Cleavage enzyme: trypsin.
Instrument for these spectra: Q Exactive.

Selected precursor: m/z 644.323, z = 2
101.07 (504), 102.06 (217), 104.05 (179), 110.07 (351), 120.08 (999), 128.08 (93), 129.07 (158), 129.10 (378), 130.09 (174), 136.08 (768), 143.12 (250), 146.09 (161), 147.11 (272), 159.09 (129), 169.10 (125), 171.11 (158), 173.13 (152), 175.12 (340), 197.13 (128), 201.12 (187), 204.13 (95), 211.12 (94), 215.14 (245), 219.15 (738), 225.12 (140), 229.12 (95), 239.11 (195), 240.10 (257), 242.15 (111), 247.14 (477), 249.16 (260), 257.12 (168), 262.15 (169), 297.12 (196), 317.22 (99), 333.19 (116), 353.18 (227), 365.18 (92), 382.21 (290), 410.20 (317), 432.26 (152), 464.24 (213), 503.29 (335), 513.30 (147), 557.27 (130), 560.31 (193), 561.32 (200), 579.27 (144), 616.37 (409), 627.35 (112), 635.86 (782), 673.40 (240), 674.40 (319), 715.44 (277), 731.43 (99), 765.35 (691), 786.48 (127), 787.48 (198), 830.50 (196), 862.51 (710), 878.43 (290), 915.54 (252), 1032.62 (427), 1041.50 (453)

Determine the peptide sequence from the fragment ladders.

The neutral mass is 1286.631 Da for the 2+ precursor at m/z 644.323.

The y ladder begins at 19.018 (water plus a proton) and is read from the C-terminus:
y1 175.12: +156.10 = R
y2 262.15: +87.03 = S
y4 464.24: +202.09 = a gap (could be A + M, or T + T, in either order)
y5 579.27: +115.03 = D
y6 765.35: +186.08 = W
y7 878.43: +113.08 = L/I
y8 1041.50: +163.07 = Y
End of the y ladder to MH+: 246.14 = a gap (could be F + V, in either order)

The b series is read from the N-terminus and starts from a proton (1.007):
b2 247.14: +246.13 = a gap (could be F + V, in either order)
b3 410.20: +163.06 = Y

Sequence with mass gaps: {246.13}YLWD{202.09}SR. Each L may be isoleucine.

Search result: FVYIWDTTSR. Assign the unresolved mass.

246.13 Da is FV, whose residues add up to 246.137.
202.09 Da is TT, whose residues add up to 202.095.
Peptide mass: 1286.630 Da (calculated).

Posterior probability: 99%
Fragment ions: 175.12 = y1+, 262.15 = y2+, 464.24 = y4+, 579.27 = y5+, 765.35 = y6+, 878.43 = y7+, 1041.50 = y8+, 247.14 = b2+, 410.20 = b3+, 219.15 = a2+, 382.21 = a3+, 120.08 = F immonium, 136.08 = Y immonium, 159.09 = W immonium
Probably co-isolated: QQGIFVIGIGTR/2 at m/z 644.87, with 257.12 = b2+, 333.19 = y3+, 503.29 = y5+, 616.37 = y6+, 715.44 = y7+, 862.51 = y8+, 1032.62 = y10+